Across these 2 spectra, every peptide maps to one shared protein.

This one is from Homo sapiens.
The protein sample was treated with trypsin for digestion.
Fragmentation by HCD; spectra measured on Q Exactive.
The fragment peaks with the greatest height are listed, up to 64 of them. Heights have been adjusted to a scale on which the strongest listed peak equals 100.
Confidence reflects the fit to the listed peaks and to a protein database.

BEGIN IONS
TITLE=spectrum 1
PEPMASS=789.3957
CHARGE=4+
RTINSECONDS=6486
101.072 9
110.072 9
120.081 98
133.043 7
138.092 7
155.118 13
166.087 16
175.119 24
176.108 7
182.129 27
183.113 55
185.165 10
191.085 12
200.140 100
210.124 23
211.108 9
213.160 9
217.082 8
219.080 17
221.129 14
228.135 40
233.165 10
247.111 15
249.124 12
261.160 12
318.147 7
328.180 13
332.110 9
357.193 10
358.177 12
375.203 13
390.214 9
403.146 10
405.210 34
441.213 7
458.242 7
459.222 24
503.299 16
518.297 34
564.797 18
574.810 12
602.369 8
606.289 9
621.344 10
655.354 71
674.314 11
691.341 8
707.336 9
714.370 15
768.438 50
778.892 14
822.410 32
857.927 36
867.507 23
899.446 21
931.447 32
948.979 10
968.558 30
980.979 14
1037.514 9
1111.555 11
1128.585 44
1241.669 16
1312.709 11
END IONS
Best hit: QVFTSEK[GG]FLVM[Oxidation]ASEDALC[Carbamidomethyl]TVLHLTER
Conf.: 99%
Assigned peaks:
* 101.072 = a1
* 110.072 = immonium H
* 120.081 = immonium F
* 133.043 = immonium C(cam)
* 175.119 = y1
* 185.165 = LV-CO internal
* 191.085 = M[Oxidation]A-CO internal
* 200.140 = a2
* 210.124 = b2-H2O
* 211.108 = b2-NH3
* 213.160 = LV internal
* 217.082 = SE internal
* 219.080 = M[Oxidation]A internal
* 221.129 = FT-CO internal
* 228.135 = b2
* 233.165 = FL-CO internal
* 247.111 = VM[Oxidation] internal
* 249.124 = FT internal
* 261.160 = FL internal
* 318.147 = VM[Oxidation]A internal
* 328.180 = y5 2+
* 332.110 = SED internal
* 357.193 = b3-H2O
* 358.177 = b3-NH3
* 375.203 = b3
* 390.214 = K[GG]F internal
* 403.146 = ASED internal
* 405.210 = y3
* 458.242 = b4-H2O
* 459.222 = b4-NH3
* 503.299 = K[GG]FL internal
* 518.297 = y4
* 564.797 = y9 2+
* 602.369 = K[GG]FLV internal
* 606.289 = SEK[GG]F internal
* 621.344 = y10 2+
* 655.354 = y5
* 674.314 = b6-H2O
* 714.370 = y12 2+
* 768.438 = y6
* 778.892 = y13 2+
* 822.410 = y14 2+
* 857.927 = y15 2+
* 867.507 = y7
* 899.446 = y16-CH4SO 2+
* 931.447 = y16 2+
* 948.979 = y17-CH4SO 2+
* 968.558 = y8
* 980.979 = y17 2+
* 1037.514 = y18 2+
* 1111.555 = y9-NH3
* 1128.585 = y9
* 1241.669 = y10
* 1312.709 = y11

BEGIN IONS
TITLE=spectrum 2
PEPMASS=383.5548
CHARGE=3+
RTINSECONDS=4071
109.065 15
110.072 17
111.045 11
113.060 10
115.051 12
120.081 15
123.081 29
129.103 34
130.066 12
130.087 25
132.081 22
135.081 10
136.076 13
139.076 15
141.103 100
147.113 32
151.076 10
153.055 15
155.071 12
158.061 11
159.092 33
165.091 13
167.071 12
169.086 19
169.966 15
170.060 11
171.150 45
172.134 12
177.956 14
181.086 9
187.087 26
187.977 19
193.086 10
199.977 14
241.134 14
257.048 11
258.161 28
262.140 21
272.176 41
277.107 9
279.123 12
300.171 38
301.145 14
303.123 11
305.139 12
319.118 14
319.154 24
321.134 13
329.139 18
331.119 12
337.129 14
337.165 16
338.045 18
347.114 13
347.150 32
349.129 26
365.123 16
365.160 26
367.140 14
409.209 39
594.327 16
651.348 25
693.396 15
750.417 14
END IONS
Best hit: LWVVK[GG]FDK
Conf.: 99%
Assigned peaks:
* 120.081 = immonium F
* 129.103 = y1-H2O
* 130.087 = y1-NH3
* 147.113 = y1
* 159.092 = immonium W
* 262.140 = y2
* 272.176 = a2
* 300.171 = b2
* 409.209 = y3
* 651.348 = y4
* 750.417 = y5

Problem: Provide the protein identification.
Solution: Stalled ribosome sensor GCN1 (GCN1, Q92616).